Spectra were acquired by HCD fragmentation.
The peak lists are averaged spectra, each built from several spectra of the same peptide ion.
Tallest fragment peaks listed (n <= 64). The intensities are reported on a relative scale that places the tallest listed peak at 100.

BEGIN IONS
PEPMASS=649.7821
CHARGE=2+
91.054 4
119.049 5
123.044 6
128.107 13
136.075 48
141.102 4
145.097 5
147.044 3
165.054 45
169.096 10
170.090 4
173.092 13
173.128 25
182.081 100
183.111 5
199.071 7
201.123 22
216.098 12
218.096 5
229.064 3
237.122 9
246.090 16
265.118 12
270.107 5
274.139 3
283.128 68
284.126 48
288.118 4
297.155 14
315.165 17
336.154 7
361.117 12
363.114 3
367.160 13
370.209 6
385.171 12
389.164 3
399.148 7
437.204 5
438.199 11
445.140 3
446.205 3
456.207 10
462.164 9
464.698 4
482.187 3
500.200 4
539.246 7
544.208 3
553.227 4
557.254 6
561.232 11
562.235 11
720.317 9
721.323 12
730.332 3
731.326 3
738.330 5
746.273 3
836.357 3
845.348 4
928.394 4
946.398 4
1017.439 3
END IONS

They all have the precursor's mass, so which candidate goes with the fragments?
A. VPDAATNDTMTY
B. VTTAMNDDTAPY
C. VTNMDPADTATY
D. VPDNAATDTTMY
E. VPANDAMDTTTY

Choice C (VTNMDPADTATY). Matched b and y ion counts: 3 for A, 2 for B, 7 for C, 1 for D and 2 for E.

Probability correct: 0.99
Annotation: {"immonium Y": 136.075, "int(PA-28)": 141.102, "int(TA-28)": 145.097, "int(PA)": 169.096, "int(TA)": 173.092, "a2": 173.128, "y1": 182.081, "b2-18": 183.111, "b2": 201.123, "int(TN)": 216.098, "int(NM-28)": 218.096, "int(NM)": 246.090, "y2-18": 265.118, "int(ADT-18)": 270.107, "int(TAT)": 274.139, "y2": 283.128, "int(DPA)": 284.126, "int(ADT)": 288.118, "b3-18": 297.155, "b3": 315.165, "y3-18": 336.154, "int(NMD)": 361.117, "int(PADT)": 385.171, "int(DTAT)": 389.164, "int(DPAD)": 399.148, "y4-18": 437.204, "b4": 446.205, "int(PADTA)": 456.207, "int(TNMD)": 462.164, "b5-17": 544.208, "int(PADTAT)": 557.254, "b5": 561.232, "y7-18": 720.317, "y7": 738.330}